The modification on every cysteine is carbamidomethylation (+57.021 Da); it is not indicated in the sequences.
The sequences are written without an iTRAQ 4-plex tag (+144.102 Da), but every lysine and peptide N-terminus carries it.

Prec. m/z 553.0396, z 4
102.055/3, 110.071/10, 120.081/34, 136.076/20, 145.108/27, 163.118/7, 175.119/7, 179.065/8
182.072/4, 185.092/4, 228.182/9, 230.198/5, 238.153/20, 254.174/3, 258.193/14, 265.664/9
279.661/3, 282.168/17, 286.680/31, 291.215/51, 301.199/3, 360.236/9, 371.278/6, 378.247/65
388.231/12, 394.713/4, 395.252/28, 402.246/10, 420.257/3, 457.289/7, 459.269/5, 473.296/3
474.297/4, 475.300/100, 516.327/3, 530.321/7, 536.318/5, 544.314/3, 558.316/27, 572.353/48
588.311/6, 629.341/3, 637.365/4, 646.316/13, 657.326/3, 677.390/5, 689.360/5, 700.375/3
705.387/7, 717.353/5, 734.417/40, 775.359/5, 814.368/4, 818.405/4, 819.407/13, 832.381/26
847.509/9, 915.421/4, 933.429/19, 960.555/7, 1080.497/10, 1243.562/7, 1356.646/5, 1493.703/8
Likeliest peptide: HLYFTGEKEEDPPSK
Confidence in the match: 99%
Error: -6.1 ppm; Share of listed intensity explained: 67%; Bond coverage: 8 of 14; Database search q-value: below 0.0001; Species: Mus musculus; Measured neutral mass: 2208.129 Da
Peaks accounted for: y1 = 291.215 | y2 = 378.247 | y3 = 475.300 | y3 2+ = 238.153 | y4 = 572.353 | y4 2+ = 286.680 | b1 = 282.168 | b2 = 395.252 | b3 = 558.316 | b3 2+ = 279.661 | b4 = 705.387 | b11 2+ = 819.407 | y2-H2O = 360.236 | y3-H2O = 457.289 | b5-H2O 2+ = 394.713 | a1 = 254.174 | a3 = 530.321 | a4 = 677.390 | internal-PS = 185.092 | internal-EK = 402.246 | internal-GEK = 459.269 | internal-GEKE = 588.311 | internal-KEED = 646.316 | imm E = 102.055 | imm H = 110.071 | imm F = 120.081 | imm Y = 136.076 | intact tag = 145.108

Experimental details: The analysed material came from Mus musculus. Sample details: material: sperm; itraq mix: Cmtm4 knockout and wild type. Proteins were proteolysed with trypsin. MS used: Q Exactive.